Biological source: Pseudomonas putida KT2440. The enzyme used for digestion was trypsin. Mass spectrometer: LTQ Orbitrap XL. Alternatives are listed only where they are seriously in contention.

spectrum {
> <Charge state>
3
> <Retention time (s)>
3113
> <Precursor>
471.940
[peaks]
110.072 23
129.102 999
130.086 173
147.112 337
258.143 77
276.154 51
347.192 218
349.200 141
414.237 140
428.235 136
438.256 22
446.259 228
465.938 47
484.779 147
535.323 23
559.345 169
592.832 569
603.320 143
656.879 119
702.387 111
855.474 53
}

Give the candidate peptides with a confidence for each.
TKDRAPSVLVAEK (99%)

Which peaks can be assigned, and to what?
mz,ion
129.102,y1-H2O
130.086,y1-NH3
147.112,y1
258.143,y2-H2O
276.154,y2
347.192,y3
428.235,b8^2
438.256,y12^3
446.259,y4
465.938,precursor-H2O^3
484.779,b9^2
535.323,y10^2
559.345,y5
592.832,y11^2
656.879,y12^2
855.474,b8